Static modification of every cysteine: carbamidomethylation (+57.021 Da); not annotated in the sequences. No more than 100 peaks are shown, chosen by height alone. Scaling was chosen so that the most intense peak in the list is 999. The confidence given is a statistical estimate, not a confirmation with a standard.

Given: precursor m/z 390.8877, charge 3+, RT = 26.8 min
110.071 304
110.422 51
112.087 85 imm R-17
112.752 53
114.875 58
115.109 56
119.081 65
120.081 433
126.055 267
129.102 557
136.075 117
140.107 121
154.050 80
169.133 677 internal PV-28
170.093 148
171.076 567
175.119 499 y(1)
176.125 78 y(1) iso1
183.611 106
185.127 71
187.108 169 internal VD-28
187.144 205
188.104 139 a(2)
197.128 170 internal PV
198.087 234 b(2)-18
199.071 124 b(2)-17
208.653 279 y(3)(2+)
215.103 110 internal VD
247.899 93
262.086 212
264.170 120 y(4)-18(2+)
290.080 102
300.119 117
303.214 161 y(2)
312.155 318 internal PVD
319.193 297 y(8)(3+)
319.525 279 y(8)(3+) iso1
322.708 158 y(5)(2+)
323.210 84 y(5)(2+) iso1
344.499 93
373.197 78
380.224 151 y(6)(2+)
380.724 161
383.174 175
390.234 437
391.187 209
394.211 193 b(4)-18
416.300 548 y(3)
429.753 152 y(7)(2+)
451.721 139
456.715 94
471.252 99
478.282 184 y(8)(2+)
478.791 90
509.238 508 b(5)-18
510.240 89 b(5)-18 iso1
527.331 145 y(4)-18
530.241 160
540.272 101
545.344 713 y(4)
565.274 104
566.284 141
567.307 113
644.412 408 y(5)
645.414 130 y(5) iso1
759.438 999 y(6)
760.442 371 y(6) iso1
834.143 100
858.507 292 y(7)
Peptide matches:
1. QSPVDVELKR (confidence 0.99)
Elemental formula: C50H87N15O17
Calculated mass: 1169.6404 Da
Backbone bonds with an ion: 8 of 9
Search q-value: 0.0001
Protein match: Carbonic anhydrase-related protein 11 (CA11, O75493)
Protein positions: 68-77
Species: Homo sapiens
Measured neutral mass: 1169.641 Da

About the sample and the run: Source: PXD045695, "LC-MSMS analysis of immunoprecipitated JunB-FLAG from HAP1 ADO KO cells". Organism of origin: Homo sapiens. Conditions of this sample: strain: HAP1; material: cells; genotype: ADO knockout, transfected with JUNB-FLAG plasmid; health: chronic myelogenous leukemia derived cell line; treatment: non-targeting control siRNA; dose: 25 nM siRNA; medium: IMDM; extract: JUNB-FLAG immunoprecipitation (Flag-Trap), Arg-C digest. Instrument: Orbitrap Eclipse; fragmentation: HCD.